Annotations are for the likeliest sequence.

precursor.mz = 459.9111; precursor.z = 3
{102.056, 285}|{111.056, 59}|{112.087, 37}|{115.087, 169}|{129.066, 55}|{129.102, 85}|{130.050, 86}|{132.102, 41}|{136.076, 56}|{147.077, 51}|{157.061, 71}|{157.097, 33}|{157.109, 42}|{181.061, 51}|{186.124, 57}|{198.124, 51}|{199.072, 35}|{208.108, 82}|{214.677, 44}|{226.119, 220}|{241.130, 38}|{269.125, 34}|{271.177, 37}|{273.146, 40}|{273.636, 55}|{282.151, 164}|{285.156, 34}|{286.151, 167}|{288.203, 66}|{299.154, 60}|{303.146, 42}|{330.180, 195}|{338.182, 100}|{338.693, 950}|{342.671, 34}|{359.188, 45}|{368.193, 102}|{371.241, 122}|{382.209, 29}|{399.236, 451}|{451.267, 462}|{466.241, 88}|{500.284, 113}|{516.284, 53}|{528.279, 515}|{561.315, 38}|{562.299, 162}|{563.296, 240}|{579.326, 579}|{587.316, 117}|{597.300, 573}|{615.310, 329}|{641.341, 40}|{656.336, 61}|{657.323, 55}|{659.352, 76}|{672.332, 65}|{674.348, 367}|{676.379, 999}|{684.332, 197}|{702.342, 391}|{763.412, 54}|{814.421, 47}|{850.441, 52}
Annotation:
  102.056 imm. E
  112.087 imm. R-NH3
  132.102 y1
  136.076 imm. Y
  198.124 int(PQ-CO)
  226.119 int(PQ)
  269.125 b2-NH3
  271.177 y2-NH3
  286.151 b2
  288.203 y2
  299.154 b5-H2O 2+
  330.180 y5-NH3 2+
  338.693 y5 2+
  342.671 b6-H2O 2+
  371.241 a3
  382.209 y6 2+
  399.236 b3
  451.267 y3
  500.284 a4
  528.279 b4
  561.315 y4-H2O
  562.299 y4-NH3
  579.326 y4
  587.316 a5
  597.300 b5-H2O
  615.310 b5
  659.352 y5-NH3
  674.348 a6
  676.379 y5
  684.332 b6-H2O
  702.342 b6
  763.412 y6
  850.441 y7
Best match: REIESSPQYRL (99%)
Modified residues: none | Matched intensity: 78% | Bond coverage: 9 of 10 | Protein's organism: Homo sapiens | Neutral mass: 1376.711 Da | Residues whose order the peaks leave open: R1-E2

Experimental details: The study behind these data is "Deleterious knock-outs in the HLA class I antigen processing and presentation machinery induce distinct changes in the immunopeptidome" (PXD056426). Taxon: Homo sapiens. Sample conditions: strain: HAP1; material: cultured cells; extract: HLA class I immunopeptides (W6/32 immunoprecipitation). Protease treatment was omitted before the peptides were measured. The mass spectrometer used was Q Exactive HF, with HCD as the fragmentation method.